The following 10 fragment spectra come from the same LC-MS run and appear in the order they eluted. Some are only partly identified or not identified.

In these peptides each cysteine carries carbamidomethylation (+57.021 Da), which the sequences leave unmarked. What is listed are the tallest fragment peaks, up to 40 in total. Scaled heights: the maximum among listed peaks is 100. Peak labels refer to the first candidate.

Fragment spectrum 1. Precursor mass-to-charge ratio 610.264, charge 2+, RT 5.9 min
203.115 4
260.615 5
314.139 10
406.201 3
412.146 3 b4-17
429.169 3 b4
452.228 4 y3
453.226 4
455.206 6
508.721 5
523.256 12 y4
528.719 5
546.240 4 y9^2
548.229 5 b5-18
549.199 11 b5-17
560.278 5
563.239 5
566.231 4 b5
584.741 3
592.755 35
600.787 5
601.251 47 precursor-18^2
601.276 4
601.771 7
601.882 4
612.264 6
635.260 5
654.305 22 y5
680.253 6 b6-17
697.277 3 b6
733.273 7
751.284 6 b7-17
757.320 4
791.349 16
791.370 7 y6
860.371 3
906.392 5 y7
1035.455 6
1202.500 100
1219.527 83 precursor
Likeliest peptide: QGQN[Deamidated]HMAYNR (near certain, 98%)

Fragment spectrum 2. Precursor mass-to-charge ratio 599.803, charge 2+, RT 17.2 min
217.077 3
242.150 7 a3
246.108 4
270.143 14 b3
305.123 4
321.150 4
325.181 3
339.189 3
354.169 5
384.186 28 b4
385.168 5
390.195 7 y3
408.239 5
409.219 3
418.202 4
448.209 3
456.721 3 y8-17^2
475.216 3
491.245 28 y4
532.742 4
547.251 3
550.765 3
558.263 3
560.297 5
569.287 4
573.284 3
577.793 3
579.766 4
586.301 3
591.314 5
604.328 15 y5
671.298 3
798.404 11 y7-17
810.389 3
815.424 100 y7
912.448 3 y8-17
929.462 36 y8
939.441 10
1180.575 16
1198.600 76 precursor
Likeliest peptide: ST[Dehydrated]VNPNLTNEK (toss-up, 55%) or S[Dehydrated]TVNPNLTNEK (long shot, 35%)
Positional isomers that this scan does not fully resolve.

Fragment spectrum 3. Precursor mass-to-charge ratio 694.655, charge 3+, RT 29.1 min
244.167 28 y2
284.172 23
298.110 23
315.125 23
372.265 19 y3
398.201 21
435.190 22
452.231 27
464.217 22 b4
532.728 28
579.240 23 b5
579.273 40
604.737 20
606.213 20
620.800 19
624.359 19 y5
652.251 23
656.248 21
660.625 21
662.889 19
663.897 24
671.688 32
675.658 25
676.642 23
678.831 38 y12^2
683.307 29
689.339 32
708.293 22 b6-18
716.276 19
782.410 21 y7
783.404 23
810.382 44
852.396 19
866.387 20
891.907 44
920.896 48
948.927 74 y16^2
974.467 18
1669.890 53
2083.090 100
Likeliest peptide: GKDYN[Deamidated]FTVENMSAHDKPK (very likely, 85%)

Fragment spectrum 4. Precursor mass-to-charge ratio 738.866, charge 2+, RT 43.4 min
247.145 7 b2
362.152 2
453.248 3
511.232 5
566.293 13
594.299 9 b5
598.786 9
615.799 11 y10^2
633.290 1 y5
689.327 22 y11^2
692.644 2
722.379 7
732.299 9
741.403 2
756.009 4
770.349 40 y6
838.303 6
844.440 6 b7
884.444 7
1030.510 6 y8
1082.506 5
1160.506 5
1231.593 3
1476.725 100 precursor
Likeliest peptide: VFAEFIHQNSER (near certain, 99%)

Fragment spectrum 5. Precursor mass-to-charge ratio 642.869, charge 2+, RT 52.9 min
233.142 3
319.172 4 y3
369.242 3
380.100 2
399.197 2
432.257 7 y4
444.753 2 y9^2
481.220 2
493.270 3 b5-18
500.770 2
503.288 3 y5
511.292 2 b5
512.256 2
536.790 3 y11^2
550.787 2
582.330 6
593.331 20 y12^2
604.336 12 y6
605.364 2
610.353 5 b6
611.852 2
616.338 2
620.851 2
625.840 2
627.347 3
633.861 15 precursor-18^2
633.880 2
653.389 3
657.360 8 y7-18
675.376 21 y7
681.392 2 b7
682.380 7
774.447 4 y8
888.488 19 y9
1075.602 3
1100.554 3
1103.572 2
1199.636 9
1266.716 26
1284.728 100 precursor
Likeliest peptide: VIT[Dehydrated]TNVATALSGR (toss-up, 45%) or VITT[Dehydrated]NVATALSGR (toss-up, 40%)
Positional isomers that this scan does not fully resolve.

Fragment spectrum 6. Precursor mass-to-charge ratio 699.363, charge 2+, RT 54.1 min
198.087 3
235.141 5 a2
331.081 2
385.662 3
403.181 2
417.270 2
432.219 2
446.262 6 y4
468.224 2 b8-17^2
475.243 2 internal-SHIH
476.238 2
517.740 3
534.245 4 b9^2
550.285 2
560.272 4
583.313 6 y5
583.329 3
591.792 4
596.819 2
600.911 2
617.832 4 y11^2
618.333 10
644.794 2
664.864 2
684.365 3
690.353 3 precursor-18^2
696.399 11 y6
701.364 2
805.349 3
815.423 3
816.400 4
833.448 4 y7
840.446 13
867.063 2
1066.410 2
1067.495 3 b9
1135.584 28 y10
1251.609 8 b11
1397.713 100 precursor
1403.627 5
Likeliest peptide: YVNTSHIHDLAK (near certain, 99%)

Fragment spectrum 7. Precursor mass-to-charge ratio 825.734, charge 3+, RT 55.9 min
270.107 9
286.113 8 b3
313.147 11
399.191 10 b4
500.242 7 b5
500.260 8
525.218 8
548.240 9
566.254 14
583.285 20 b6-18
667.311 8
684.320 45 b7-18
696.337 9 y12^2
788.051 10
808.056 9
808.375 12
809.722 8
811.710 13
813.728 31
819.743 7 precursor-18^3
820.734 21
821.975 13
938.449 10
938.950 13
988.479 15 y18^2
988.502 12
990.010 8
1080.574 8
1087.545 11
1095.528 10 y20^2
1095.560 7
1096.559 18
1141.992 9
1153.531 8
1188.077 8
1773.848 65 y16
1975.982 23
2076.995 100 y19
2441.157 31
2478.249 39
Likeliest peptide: NGNLTTTPLN[Deamidated]GVDYHYVGDAQPK (toss-up, 50%)

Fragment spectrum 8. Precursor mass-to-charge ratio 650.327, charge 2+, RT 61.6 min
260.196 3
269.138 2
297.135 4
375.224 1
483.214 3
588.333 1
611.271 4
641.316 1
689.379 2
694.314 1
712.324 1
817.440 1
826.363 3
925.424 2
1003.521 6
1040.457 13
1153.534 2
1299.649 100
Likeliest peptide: unknown

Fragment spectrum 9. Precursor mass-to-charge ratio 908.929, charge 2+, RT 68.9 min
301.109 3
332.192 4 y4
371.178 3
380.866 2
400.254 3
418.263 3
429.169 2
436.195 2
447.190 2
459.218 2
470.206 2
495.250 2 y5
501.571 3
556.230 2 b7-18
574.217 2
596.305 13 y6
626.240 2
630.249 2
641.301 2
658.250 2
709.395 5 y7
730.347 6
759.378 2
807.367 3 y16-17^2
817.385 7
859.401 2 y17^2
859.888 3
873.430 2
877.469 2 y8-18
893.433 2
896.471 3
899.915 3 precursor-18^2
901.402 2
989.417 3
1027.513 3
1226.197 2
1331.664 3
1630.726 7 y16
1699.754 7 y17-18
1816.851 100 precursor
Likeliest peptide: VSN[Deamidated]GGASSNFWLTYAGGK (likely, 75%) or VSNGGASSN[Deamidated]FWLTYAGGK (long shot, 10%)
Positional isomers that this scan does not fully resolve.

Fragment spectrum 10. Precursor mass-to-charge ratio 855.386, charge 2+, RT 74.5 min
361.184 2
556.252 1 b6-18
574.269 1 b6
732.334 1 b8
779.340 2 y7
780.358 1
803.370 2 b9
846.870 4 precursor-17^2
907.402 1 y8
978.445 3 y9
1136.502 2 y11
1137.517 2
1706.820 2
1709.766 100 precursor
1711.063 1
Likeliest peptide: PGSFGQSAAQTNSGNMR (very likely, 90%)

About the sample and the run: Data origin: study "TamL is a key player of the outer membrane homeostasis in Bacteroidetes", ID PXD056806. The sample under study is from Flavobacterium johnsoniae. The sample: medium: CYE medium. Proteolytic enzyme: trypsin. Measurements were performed with timsTOF Pro as the instrument.